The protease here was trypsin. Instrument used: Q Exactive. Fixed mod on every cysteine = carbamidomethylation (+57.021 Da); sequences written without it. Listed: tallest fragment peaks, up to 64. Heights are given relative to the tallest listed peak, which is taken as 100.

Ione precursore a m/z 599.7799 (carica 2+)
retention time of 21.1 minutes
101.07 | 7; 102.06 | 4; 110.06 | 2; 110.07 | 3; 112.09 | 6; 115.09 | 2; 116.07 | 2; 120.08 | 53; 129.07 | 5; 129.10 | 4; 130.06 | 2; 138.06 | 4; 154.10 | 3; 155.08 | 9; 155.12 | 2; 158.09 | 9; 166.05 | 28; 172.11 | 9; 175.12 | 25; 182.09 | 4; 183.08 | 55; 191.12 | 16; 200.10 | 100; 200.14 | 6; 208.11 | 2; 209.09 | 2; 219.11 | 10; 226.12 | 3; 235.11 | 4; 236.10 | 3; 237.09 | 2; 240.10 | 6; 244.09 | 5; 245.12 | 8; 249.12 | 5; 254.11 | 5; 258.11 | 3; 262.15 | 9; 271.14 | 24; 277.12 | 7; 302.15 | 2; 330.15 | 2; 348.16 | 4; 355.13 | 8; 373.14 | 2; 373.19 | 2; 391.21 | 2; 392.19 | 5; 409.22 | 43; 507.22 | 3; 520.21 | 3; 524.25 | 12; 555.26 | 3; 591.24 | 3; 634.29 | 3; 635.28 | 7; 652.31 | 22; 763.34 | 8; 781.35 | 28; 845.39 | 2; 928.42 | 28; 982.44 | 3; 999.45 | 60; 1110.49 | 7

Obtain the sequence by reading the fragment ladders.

Precursor at m/z 599.7799 and 2+, hence neutral mass 1197.545 Da.

From the C-terminus, the y series, with water plus one proton (19.018) as its origin:
y1 175.12: +156.10 = R
y2 262.15: +87.03 = S
y3 409.22: +147.07 = F
y4 524.25: +115.03 = D
y5 652.31: +128.06 = Q
y6 781.35: +129.04 = E
y7 928.42: +147.07 = F
y8 999.45: +71.03 = A
From the last y ion up to MH+: 199.10 = a gap that fits A + Q (order open)

The b ladder begins at 1.007 (a proton) and is read from the N-terminus:
b2 200.10: +199.09 = a gap that fits A + Q (order open)
b3 271.14: +71.04 = A

Together the steps give [199.09]AFEQDFSR, with each open stretch written as its mass.

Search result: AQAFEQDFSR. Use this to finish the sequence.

199.09 Da is AQ, whose residues add up to 199.096.
The peptide's calculated mass is 1197.541 Da.

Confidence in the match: very strong, 99%
Explained peaks: 175.12 -> y1; 262.15 -> y2; 409.22 -> y3; 524.25 -> y4; 652.31 -> y5; 781.35 -> y6; 928.42 -> y7; 999.45 -> y8; 200.10 -> b2; 271.14 -> b3; 158.09 -> y1-NH3; 245.12 -> y2-NH3; 391.21 -> y3-H2O; 392.19 -> y3-NH3; 507.22 -> y4-NH3; 634.29 -> y5-H2O; 635.28 -> y5-NH3; 763.34 -> y6-H2O; 1110.49 -> y9-NH3; 555.26 -> y9-H2O²⁺; 182.09 -> b2-H2O; 183.08 -> b2-NH3; 254.11 -> b3-NH3; 172.11 -> a2; 191.12 -> internal AF-CO; 219.11 -> internal AF; 235.11 -> internal FS; 240.10 -> internal EQ-H2O; 244.09 -> internal QD; 249.12 -> internal FE-CO; 258.11 -> internal EQ; 277.12 -> internal FE; 330.15 -> internal AFE-H2O; 348.16 -> internal AFE; 355.13 -> internal EQD-H2O; 373.14 -> internal EQD; 520.21 -> internal FEQD; 101.07 -> immonium Q; 102.06 -> immonium E; 112.09 -> immonium R-NH3; 120.08 -> immonium F